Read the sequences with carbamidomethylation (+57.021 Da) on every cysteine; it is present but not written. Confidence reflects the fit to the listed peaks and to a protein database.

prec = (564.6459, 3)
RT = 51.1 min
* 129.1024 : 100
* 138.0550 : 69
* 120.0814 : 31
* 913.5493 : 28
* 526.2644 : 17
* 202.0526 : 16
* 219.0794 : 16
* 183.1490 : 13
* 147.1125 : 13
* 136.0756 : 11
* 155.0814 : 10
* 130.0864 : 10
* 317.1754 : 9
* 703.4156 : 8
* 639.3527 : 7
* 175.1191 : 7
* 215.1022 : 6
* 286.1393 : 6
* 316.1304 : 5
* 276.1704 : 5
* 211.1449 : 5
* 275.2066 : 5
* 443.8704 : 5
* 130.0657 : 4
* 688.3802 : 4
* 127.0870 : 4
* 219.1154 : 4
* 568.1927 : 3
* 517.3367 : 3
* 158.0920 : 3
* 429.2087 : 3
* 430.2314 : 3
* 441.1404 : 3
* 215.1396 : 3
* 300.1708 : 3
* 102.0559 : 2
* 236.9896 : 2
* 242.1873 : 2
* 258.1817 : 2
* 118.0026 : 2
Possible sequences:
* AM(+15.99)VDAFKPIWELKK	90%
Elemental formula: C80H126N18O20S
Error: +2.5 ppm
Backbone bonds with an ion: 6 of 13
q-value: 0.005
Protein match: Glutamate dehydrogenase (gluD, A0A0B7GUB4)
Measured neutral mass: 1690.916 Da
Order not fixed by the main ion series: A1-M2, V3-K7, P8-I9, E11-L12
Assignments: 147.1125 = y1 +K, 275.2066 = y2 +K, 517.3367 = y4 +EL, 703.4156 = y5 +W, 913.5493 = y7 +PI, 219.0794 = b2 +AM(+15.99), 129.1024 = y1-H2O, 130.0864 = y1-NH3, 258.1817 = y2-NH3, 155.0814 = b2-CH4SO, 286.1393 = internal VDA, 526.2644 = internal PIWE, 639.3527 = internal PIWEL, 102.0559 = Imm-E, 120.0814 = Imm-F

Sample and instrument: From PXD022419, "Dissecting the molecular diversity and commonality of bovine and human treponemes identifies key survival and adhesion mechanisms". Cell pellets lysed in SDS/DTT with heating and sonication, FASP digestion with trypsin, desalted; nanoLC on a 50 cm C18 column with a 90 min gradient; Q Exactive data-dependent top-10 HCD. Conditions of this sample: material: cell pellet. The proteins had been digested by trypsin. For these measurements the instrument was Q Exactive.